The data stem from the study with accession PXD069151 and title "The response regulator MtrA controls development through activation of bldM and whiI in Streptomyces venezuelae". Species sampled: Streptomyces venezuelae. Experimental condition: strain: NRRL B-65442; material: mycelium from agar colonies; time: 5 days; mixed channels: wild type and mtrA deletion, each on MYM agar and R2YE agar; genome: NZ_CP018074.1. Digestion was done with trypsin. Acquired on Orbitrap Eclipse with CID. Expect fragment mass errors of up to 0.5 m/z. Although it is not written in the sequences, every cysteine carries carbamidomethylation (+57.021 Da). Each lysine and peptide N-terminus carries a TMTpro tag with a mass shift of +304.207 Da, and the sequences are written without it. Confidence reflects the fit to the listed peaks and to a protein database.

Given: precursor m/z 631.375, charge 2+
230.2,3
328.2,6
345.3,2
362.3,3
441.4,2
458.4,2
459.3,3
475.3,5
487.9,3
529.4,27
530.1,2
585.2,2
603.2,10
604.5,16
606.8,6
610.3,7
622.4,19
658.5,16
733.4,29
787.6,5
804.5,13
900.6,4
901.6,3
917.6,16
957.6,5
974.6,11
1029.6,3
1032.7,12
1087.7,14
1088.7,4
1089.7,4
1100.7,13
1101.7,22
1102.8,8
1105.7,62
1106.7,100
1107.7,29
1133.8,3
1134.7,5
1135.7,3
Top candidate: GIEEAIGLR [0.99]
Modifications: only the fixed ones
Formula: C49[13C]7H97N13[15N]2O17
Monoisotopic mass: 1260.7362 Da
Share of listed intensity explained: 40%
Backbone bonds with an ion: 8 of 8
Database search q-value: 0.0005
Order not shown by the fragments: none
Ions assigned: y3-NH3 at 328.2, y3 at 345.3, b1 at 362.3, y4-NH3 at 441.4, y4 at 458.4, b2 at 475.3, y5 at 529.4, b3 at 604.5, precursor-H2O^2+ at 622.4, y6 at 658.5, b4 at 733.4, y7 at 787.6, b5 at 804.5, y8 at 900.6, y8 isotope at 901.6, b6 at 917.6, b7-NH3 at 957.6, b7 at 974.6, b8 at 1087.7, b8 isotope at 1088.7